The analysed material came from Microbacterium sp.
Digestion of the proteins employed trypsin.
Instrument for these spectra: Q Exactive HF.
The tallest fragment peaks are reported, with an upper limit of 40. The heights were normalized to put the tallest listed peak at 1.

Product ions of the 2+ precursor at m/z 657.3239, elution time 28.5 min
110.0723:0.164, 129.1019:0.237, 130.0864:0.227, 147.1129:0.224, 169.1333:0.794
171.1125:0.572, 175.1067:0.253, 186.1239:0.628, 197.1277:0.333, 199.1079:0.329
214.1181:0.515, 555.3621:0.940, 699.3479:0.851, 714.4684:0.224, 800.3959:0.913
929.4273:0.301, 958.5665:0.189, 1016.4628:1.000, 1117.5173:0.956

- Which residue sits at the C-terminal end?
  Arginine [R].

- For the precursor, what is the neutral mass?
  Subtract 1.00728 from the m/z and multiply the result by 2: 1312.633 Da.

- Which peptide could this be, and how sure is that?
  VPTSETPYTYR
Reliability: almost certain, 99%

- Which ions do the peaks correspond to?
  169.1333 is a(2); 171.1125 is PT-CO internal; 197.1277 is b(2); 199.1079 is PT internal; 699.3479 is y(5); 800.3959 is y(6); 929.4273 is y(7); 1016.4628 is y(8); 1117.5173 is y(9)

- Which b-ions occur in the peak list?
  b2.